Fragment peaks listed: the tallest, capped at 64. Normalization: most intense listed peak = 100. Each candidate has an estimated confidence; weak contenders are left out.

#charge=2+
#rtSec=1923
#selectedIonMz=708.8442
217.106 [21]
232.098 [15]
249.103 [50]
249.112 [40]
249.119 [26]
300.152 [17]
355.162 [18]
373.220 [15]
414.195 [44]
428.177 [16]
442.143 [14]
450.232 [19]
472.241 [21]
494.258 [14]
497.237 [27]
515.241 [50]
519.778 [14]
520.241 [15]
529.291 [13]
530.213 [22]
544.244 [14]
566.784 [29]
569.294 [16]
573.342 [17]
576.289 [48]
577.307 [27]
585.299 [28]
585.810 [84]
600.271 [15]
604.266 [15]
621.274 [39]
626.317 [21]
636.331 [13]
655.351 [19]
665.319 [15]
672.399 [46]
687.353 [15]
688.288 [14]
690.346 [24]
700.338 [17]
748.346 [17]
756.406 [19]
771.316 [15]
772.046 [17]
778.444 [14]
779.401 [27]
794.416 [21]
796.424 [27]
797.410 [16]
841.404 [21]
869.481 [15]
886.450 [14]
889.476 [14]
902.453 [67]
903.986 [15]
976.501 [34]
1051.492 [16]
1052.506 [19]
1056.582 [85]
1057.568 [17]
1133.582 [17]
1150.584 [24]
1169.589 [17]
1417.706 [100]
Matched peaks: 902.45 = y9, 515.24 = b5, 414.20 = b4, 249.11 = y2, 621.27 = y6, 497.24 = b5-H2O, 779.40 = b8-NH3, 796.42 = b8, 1150.58 = b12-H2O, 1052.51 = b11-NH3, 300.15 = b3, 700.34 = parent-NH3(2+), 1051.49 = b11-H2O, 665.32 = b7-H2O
Leading candidate: ADINTPALGESVTE (80%)
Neutral mass: 1415.674 Da

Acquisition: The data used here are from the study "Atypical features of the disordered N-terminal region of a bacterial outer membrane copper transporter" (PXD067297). Organism: Caulobacter vibrioides NA1000. Experimental condition: strain: NA1000; medium: PYE. The digesting enzyme was trypsin. Recorded on timsTOF Pro.